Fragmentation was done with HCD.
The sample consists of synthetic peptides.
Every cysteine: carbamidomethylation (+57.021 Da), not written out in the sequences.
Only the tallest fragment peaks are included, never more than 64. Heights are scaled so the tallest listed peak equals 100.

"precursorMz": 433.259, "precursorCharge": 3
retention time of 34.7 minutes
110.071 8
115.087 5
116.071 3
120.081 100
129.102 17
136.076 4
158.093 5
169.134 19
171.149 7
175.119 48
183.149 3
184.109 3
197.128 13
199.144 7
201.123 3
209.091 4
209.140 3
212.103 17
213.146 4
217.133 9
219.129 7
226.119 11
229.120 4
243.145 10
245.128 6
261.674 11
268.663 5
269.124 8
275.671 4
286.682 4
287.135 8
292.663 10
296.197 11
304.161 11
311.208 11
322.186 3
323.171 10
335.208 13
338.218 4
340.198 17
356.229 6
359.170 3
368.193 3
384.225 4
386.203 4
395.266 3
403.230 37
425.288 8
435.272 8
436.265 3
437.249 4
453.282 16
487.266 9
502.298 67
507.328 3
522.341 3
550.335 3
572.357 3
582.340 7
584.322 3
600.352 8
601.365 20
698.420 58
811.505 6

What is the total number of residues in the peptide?
The peptide is 11 residues long.

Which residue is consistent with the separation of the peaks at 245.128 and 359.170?
Gap of 114.042 observed, consistent with residue mass 114.043 for asparagine (N).

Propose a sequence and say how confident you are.
FPNKIPVVVER
Confidence: 0.99

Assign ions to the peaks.
y1: 175.119
y2: 304.161
y3: 403.230
y4: 502.298
y5: 601.365
y6: 698.420
y7: 811.505
b2: 245.128
b3: 359.170
b4: 487.266
b5: 600.352
y1-NH3: 158.093
y2-NH3: 287.135
y3-NH3: 386.203
b5-H2O: 582.340
b6-H2O 2+: 340.198
a2: 217.133
a5: 572.357
internal PV-CO: 169.134
internal VV-CO: 171.149
internal PN-CO: 184.109
internal PV: 197.128
internal VV: 199.144
internal VE-CO: 201.123
internal PN: 212.103
internal VE: 229.120
internal NK: 243.145
internal PVV: 296.197
internal NKI: 356.229
internal PVVV: 395.266
internal PNKI: 453.282
internal PNKIP: 550.335
F immonium: 120.081

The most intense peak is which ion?
At m/z 120.081 the ion is F immonium, which denotes the immonium ion of phenylalanine.

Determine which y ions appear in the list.
y1, y2, y3, y4, y5, y6 and y7.

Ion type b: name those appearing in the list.
b2, b3, b4 and b5.